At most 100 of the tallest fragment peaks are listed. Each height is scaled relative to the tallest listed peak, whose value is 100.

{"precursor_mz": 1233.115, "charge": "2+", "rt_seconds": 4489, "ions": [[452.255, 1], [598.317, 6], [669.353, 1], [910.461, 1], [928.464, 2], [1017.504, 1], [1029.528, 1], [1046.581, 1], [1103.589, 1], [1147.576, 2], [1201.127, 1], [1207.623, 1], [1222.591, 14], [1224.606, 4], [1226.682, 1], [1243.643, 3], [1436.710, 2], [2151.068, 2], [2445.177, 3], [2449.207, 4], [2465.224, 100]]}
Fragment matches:
* 1222.591 = y11
* 1436.710 = y13 +TL
* 598.317 = b7
* 669.353 = b8 +A
* 928.464 = b11 +STA
* 1029.528 = b12 +T
* 1243.643 = b14 +TL
* 1017.504 = y20-H2O^2
* 910.461 = b11-H2O
* 1201.127 = parent-CH4SO^2
* 1224.606 = parent-NH3^2
* 2465.224 = parent
What it could be:
1) ATSGPAIASTATTLPTTTSQLM[+15.9949]AEK [90%]
Mods: oxidation on M22
Molecular formula: C103H177N27O40S
Matched intensity: 89%
Bond coverage: 5 of 24
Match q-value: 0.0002
Source protein: Uncharacterized protein C6orf132 (C6orf132, Q5T0Z8)
Measured neutral mass: 2464.215 Da
Residues whose order the peaks leave open: A1-I7, S9-A11, T13-L14, P15-K25

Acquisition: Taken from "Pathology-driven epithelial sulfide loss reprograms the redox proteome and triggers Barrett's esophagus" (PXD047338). The analysed material came from Homo sapiens. Sample conditions: material: esophageal biopsy. Protease: trypsin. Recorded on timsTOF Pro 2.